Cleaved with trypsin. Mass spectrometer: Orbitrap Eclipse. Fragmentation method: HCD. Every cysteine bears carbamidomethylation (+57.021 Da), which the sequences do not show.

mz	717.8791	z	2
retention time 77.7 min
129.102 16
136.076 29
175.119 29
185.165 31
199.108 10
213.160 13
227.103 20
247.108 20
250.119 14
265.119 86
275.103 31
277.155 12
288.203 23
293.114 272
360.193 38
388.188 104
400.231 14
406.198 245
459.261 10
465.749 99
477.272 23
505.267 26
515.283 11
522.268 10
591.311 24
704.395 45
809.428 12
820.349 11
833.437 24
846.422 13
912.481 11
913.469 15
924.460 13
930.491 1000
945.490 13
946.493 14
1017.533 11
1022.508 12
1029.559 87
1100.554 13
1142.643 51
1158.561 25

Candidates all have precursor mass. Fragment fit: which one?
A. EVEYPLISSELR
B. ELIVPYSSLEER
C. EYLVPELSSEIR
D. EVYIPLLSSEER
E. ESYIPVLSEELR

The answer is EYLVPELSSEIR, option C. Totals of matched b and y ions: 4 for A, 1 for B, 13 for C, 5 for D and 2 for E.

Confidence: 0.99
Interpreted peaks: 175.119 = y1 +R | 288.203 = y2 +I | 591.311 = y5 +SSE | 704.395 = y6 +L | 833.437 = y7 +E | 930.491 = y8 +P | 465.749 = y8²⁺ | 1029.559 = y9 +V | 515.283 = y9²⁺ | 1142.643 = y10 +L | 293.114 = b2 +EY | 406.198 = b3 +L | 505.267 = b4 +V | 912.481 = y8-H2O | 275.103 = b2-H2O | 388.188 = b3-H2O | 913.469 = b8-H2O | 265.119 = a2 | 477.272 = a4 | 185.165 = int LV-CO | 199.108 = int PE-CO | 213.160 = int LV | 227.103 = int PE | 277.155 = int YL | 136.076 = imm Y